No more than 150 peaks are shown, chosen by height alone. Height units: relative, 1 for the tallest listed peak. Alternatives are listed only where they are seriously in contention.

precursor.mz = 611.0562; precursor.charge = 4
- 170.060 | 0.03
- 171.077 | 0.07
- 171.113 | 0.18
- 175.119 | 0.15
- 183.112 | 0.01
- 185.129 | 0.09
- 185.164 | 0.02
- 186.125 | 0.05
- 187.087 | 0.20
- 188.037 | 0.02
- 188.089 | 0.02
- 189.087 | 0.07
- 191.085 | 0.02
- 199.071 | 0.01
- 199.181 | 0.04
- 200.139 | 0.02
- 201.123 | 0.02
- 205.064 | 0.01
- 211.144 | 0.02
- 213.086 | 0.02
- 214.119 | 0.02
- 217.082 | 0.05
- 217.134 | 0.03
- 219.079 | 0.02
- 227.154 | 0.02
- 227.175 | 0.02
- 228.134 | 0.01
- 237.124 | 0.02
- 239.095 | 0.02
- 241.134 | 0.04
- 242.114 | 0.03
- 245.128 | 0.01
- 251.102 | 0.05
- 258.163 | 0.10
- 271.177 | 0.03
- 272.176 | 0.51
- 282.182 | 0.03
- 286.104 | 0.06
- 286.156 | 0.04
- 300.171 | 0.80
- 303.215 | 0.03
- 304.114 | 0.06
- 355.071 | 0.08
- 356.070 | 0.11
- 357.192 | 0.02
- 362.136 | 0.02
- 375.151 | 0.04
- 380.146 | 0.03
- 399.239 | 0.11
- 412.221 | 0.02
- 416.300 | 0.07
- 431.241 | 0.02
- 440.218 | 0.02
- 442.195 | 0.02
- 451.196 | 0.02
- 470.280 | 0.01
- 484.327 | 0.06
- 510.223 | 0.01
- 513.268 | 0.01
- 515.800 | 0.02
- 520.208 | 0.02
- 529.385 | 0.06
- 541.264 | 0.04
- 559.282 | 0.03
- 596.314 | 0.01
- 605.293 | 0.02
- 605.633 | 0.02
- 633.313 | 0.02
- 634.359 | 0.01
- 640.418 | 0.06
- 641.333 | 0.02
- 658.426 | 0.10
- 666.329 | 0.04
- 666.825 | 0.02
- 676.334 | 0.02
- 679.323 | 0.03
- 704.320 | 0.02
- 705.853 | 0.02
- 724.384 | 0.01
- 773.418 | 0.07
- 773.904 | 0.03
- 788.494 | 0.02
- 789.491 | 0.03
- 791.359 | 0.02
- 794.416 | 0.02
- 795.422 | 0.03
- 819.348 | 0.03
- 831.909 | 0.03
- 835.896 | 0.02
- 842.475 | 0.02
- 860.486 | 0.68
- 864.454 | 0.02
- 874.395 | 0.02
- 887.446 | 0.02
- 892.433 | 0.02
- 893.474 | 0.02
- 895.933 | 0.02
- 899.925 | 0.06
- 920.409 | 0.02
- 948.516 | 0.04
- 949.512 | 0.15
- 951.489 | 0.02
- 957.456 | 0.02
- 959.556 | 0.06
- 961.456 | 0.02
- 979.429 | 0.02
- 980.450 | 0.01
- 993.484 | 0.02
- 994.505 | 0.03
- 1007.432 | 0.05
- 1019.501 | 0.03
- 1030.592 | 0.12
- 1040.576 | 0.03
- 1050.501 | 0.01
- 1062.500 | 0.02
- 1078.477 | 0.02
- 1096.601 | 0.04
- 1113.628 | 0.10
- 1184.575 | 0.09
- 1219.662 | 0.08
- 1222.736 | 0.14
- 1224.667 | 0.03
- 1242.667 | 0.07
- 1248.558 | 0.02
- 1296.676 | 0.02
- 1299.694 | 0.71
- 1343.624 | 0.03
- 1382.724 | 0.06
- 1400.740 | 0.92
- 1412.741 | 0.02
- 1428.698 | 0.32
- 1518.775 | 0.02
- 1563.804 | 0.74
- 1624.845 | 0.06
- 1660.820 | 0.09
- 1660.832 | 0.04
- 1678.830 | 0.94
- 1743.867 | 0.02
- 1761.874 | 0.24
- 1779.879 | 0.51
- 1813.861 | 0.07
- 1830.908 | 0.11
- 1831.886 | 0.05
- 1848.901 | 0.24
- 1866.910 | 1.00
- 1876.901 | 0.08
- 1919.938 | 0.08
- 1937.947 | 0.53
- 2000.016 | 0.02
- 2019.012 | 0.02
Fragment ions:
175.119 → y1 +R
303.215 → y2 +K
416.300 → y3 +L
529.385 → y4 +I
658.426 → y5 +E
860.486 → y7 +SD
959.556 → y8 +V
1030.592 → y9 +A
515.800 → y9²⁺
892.433 → y15²⁺
300.171 → b2 +LW
399.239 → b3 +V
470.280 → b4 +A
200.139 → y3-NH3²⁺
640.418 → y5-H2O
842.475 → y7-H2O
1866.910 → y16-H2O
272.176 → a2
286.104 → STD-H2O internal
304.114 → STD internal
357.192 → WVA internal
362.136 → TDY-H2O internal
375.151 → ASTD internal
380.146 → TDY internal
Best match: LWVASTDYTGEM[Carbamidomethyl]AVSDEILKR
Match confidence: 25%
Also possible: LWVASTD[Carbamidomethyl]YTGEMAVSDEILKR, 10%
The site of the modification is ambiguous.
Measured neutral mass: 2440.196 Da

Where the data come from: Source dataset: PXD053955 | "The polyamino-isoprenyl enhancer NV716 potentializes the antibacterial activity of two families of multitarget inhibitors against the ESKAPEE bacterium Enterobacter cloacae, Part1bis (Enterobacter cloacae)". Sample: Enterobacter cloacae. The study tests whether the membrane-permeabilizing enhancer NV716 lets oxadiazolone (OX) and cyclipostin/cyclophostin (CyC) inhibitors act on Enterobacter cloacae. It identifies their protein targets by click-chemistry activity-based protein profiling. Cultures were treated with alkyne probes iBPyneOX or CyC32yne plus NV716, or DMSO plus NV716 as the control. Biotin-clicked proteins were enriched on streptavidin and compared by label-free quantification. Digest: trypsin. For these measurements the instrument was Q Exactive Plus. Multiply charged fragments may be listed at their singly charged m/z, since the data were charge-deconvoluted.